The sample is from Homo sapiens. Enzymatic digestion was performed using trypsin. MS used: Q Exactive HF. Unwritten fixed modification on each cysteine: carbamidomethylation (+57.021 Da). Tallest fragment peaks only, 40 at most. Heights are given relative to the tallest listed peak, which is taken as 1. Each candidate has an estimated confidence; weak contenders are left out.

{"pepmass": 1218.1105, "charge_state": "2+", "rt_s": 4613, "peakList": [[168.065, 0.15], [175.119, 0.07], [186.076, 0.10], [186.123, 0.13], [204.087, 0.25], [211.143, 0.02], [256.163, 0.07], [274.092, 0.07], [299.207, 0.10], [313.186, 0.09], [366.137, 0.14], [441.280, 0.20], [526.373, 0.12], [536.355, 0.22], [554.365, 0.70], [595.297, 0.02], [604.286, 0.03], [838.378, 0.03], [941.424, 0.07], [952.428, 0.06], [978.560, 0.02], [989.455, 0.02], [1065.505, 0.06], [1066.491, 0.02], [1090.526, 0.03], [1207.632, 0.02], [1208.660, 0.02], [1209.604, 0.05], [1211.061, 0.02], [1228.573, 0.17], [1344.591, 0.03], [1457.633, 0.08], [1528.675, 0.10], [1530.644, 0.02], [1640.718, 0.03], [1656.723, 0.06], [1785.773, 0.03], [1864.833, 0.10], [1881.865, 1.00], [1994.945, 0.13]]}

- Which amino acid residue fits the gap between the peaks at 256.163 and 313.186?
  Subtraction gives 57.023, which matches the residue mass of glycine (G) (57.021).

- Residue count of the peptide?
  21 residues long.

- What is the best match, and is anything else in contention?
  AALGKLPQQANDYLNSFNWER
Conf.: 0.99
Alternatives: none

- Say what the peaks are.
  1881.865,y15+
554.365,b6+
536.355,b6-H2O+
441.280,b5+
1228.573,y9+
186.123,GK internal
1994.945,y16+
526.373,a6+
299.207,LGK internal
1528.675,y12+
1864.833,y15-NH3+
313.186,b4+
1457.633,y11+
256.163,b3+
175.119,y1+
941.424,y15++
1065.505,y8+
952.428,y7+
1656.723,y13+
1209.604,parent-NH3++
604.286,y4+
838.378,y6+
1090.526,y18++
211.143,LP internal
1207.632,b12+
978.560,b10+
989.455,y16-NH3++